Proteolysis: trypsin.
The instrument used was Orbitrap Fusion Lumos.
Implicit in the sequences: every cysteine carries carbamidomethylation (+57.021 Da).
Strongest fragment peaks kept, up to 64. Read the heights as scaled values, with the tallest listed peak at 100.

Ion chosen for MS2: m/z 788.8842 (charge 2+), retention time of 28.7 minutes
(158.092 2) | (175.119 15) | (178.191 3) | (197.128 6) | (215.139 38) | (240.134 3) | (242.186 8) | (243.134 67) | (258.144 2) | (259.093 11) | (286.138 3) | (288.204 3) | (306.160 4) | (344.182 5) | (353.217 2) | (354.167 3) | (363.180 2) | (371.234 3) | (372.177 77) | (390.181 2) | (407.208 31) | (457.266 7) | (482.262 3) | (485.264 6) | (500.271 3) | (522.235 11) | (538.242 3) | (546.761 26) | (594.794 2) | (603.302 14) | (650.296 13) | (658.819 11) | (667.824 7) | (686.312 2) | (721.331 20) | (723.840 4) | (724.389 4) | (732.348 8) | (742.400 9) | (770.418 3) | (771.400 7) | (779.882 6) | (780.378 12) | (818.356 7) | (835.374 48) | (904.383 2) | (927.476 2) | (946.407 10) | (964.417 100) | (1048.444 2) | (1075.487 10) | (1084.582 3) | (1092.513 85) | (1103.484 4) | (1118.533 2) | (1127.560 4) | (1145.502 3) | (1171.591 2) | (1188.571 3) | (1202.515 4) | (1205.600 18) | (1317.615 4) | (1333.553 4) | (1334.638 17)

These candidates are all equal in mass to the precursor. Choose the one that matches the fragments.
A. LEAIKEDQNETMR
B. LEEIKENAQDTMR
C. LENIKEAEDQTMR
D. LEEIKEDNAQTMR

Choice B (LEEIKENAQDTMR). The matched b and y ions number 9 for A, 20 for B, 9 for C and 16 for D.

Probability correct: 0.99
What each peak is: 964.417: y8; 1092.513: y9; 372.177: b3; 243.134: b2; 835.374: y7; 215.139: a2; 407.208: y3; 546.761: y9++; 721.331: y6; 1205.600: y10; 1334.638: y11; 175.119: y1; 603.302: y10++; 650.296: y5; 780.378: precursor-NH3++; 259.093: internal EE; 522.235: y4; 658.819: y11-H2O++; 1075.487: y9-NH3; 946.407: y8-H2O; 742.400: b6; 242.186: internal IK; 732.348: y12++; 457.266: a4; 818.356: y7-NH3; 667.824: y11++; 485.264: b4; 779.882: precursor-H2O++; 344.182: a3; 306.160: y2; 724.389: b6-H2O; 1317.615: y11-NH3; 240.134: internal KE-H2O; 354.167: b3-H2O; 500.271: internal EEIK; 538.242: y9-NH3++; 1188.571: y10-NH3; 258.144: internal KE; 594.794: y10-NH3++; 390.181: y3-NH3; 158.092: y1-NH3; 927.476: b8